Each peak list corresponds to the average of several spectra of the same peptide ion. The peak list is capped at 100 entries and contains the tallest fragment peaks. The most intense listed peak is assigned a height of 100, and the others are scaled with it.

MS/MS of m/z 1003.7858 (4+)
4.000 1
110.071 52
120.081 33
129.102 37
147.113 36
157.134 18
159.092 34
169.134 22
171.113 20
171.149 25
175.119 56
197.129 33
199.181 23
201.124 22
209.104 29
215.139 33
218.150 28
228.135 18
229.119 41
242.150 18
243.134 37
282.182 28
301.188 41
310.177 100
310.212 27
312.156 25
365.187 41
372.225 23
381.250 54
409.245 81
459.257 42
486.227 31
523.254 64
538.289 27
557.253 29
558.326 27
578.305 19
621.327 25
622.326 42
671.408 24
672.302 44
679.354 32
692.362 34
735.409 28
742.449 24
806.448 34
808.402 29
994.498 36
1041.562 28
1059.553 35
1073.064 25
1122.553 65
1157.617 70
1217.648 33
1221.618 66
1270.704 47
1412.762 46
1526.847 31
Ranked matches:
1) Q[Gln->pyro-Glu]VVVETAANLHAPVIIAGTPGTFTHAGTENLLALVSAM[Oxidation]AK	high
PTMs: cyclisation to pyroglutamate on Q1 and oxidation on M38
Chemical formula: C179H291N47O55S
Organism: Escherichia coli
Ions assigned:
imm(H) 110.071
imm(F) 120.081
y1-18 129.102
y1 147.113
y2-17 201.124
y2 218.150
int. IAG 242.150
a3 282.182
y3-64 301.188
b3 310.177
int. PVI 310.212
y3 365.187
y4-64 372.225
a4 381.250
b4 409.245
y5-64 459.257
y5 523.254
b5 538.289
y6-64 558.326
b6-18 621.327
y6 622.326
y7-64 671.408
b7-18 692.362
y7 735.409
y8-64 742.449
y8 806.448
y21^2 1073.064
b14 1412.762

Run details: Species: Escherichia coli. Precursors were fragmented using HCD.